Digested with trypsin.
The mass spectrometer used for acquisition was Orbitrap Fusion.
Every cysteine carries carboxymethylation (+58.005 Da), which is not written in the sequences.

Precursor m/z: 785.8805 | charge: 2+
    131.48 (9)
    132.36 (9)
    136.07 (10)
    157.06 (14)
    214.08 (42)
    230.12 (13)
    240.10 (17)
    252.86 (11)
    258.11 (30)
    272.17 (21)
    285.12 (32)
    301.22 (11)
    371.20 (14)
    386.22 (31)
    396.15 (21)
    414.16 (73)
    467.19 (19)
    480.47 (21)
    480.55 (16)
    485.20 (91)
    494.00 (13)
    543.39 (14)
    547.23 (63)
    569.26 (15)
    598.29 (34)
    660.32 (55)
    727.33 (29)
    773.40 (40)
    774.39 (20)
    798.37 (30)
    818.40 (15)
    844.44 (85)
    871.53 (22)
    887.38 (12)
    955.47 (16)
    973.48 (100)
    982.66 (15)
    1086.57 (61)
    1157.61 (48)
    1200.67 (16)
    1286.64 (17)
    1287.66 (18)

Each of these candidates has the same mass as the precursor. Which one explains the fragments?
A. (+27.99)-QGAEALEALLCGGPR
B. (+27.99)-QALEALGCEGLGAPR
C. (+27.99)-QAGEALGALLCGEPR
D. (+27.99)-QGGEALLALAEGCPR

(A)
b and y ions matched in the spectrum: 18 for A, 2 for B, 10 for C and 3 for D.

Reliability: good
Annotation: b(1) = 157.06 | b(2) = 214.08 | internal-GAE-H2O = 240.10 | internal-GAE = 258.11 | y(2) = 272.17 | b(3) = 285.12 | y(4) = 386.22 | b(4)-H2O = 396.15 | b(4) = 414.16 | b(5)-H2O = 467.19 | b(5) = 485.20 | y(5) = 547.23 | b(6) = 598.29 | y(6) = 660.32 | b(7) = 727.33 | y(7) = 773.40 | b(8) = 798.37 | y(8) = 844.44 | y(9)-H2O = 955.47 | y(9) = 973.48 | y(10) = 1086.57 | y(11) = 1157.61 | y(12) = 1286.64